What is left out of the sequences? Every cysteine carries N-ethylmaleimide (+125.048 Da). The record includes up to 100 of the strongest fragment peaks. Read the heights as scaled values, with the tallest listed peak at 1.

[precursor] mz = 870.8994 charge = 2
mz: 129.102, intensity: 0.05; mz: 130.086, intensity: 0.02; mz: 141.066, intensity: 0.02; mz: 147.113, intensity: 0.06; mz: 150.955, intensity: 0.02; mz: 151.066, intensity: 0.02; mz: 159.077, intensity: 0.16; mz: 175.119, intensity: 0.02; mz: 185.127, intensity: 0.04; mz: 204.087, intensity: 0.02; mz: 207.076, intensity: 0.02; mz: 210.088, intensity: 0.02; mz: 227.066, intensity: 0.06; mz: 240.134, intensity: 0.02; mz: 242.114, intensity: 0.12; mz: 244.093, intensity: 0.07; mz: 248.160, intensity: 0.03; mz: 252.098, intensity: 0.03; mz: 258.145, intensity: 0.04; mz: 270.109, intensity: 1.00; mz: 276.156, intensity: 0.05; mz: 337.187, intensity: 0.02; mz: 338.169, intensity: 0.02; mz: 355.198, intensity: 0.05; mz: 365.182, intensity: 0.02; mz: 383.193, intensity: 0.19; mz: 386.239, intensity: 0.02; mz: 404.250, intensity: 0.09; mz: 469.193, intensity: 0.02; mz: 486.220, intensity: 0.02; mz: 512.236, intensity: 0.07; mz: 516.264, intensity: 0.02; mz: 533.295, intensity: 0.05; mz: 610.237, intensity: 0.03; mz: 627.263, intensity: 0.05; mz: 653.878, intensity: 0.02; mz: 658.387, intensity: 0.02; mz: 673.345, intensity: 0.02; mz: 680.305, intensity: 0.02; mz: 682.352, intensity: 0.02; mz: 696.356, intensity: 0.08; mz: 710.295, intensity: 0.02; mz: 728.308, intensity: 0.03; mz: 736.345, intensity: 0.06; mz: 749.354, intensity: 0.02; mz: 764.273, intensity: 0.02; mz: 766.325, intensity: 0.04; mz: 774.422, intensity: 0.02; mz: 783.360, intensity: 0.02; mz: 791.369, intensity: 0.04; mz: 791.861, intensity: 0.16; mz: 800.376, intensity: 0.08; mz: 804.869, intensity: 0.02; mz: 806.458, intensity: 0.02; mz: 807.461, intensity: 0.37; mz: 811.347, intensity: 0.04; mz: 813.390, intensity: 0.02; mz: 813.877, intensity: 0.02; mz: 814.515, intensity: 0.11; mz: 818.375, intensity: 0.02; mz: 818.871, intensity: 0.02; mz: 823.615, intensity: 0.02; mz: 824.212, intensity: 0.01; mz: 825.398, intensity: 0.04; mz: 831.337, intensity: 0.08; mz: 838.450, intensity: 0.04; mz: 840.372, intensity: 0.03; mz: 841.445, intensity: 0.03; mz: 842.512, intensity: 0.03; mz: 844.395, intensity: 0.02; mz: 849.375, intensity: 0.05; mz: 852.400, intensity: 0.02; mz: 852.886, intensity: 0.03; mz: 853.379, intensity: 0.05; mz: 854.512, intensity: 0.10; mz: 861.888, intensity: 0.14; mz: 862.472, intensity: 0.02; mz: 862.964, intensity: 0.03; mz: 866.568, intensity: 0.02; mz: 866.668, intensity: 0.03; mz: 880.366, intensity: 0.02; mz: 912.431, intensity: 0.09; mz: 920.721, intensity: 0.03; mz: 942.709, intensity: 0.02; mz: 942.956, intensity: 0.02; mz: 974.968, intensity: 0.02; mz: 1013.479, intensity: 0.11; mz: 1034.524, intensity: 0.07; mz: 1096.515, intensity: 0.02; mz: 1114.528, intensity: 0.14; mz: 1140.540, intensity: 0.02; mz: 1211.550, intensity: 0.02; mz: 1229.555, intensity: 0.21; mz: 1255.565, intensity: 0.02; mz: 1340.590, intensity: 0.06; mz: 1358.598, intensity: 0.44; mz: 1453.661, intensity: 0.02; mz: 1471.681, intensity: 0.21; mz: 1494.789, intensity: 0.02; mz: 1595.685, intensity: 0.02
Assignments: 129.10: y1-H2O; 130.09: y1-NH3; 147.11: y1; 242.11: a2; 252.10: b2-H2O; 258.15: y2-H2O; 270.11: b2; 276.16: y2; 355.20: a3; 365.18: b3-H2O; 383.19: b3; 386.24: y3-H2O; 404.25: y3; 486.22: int QIED; 512.24: b4; 516.26: y4-NH3; 533.30: y4; 610.24: b5-NH3; 627.26: b5; 696.36: y5; 710.30: b6-H2O; 728.31: b6; 736.35: y12++; 791.37: y13-H2O++; 791.86: y13-NH3++; 800.38: y13++; 811.35: b7-H2O; 825.40: y6; 861.89: precursor-H2O++; 912.43: y7; 1013.48: y8; 1096.52: y9-H2O; 1114.53: y9; 1211.55: y10-H2O; 1229.56: y10; 1340.59: y11-H2O; 1358.60: y11; 1453.66: y12-H2O; 1471.68: y12
Best candidate: [Delta:H(2)C(2)]-DQIEDTTSEYEKEK, good
Mass error: +6.0 ppm
Matched intensity: 64%
Species: Drosophila melanogaster
Observed mass: 1739.784 Da

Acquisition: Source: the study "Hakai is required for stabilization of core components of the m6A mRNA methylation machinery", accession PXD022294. The specimen is from Drosophila melanogaster. Sample conditions: strain: S2R+; material: cells; silac mix: Hakai knockdown (heavy) vs lacZ control knockdown (light), forward. Digested with trypsin. The instrument was Q Exactive Plus, and the fragmentation method was HCD.